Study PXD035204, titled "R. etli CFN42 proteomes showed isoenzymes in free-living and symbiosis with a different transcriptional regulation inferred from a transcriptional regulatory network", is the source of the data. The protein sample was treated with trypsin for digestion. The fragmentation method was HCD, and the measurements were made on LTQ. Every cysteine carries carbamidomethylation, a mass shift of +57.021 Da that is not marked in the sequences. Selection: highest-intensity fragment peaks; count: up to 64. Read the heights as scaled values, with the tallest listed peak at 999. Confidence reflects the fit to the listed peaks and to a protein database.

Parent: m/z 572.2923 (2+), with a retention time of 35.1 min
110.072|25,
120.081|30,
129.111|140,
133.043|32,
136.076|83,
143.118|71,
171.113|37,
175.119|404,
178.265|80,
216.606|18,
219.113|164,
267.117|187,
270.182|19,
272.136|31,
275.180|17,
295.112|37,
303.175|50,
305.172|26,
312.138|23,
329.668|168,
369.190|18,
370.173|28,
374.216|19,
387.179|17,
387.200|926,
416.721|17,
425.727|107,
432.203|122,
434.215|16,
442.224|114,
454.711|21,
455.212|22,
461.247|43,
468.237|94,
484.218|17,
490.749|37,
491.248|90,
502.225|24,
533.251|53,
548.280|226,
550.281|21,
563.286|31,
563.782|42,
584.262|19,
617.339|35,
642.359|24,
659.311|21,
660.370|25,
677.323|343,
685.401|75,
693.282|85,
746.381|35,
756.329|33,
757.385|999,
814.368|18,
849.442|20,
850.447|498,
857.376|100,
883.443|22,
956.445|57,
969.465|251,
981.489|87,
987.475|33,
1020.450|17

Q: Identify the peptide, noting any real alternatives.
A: GIVTDRDPDR (99%)

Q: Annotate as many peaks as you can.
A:
a(2): 143.118
b(2): 171.113
y(1): 175.119
b(3): 270.182
y(2)-H2O: 272.136
y(5)^2: 329.668
y(3)-H2O: 369.190
y(3)-NH3: 370.173
y(6)^2: 387.179
y(3): 387.200
y(4)-H2O: 484.218
y(4): 502.225
parent-H2O^2: 563.286
parent-NH3^2: 563.782
b(6): 642.359
y(6)-NH3: 756.329
b(7): 757.385
y(7)-NH3: 857.376
y(8)-NH3: 956.445
b(9): 969.465

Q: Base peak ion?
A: That peak, m/z 757.385, is b(7): the first 7 residues (GIVTDRD), charge 1+.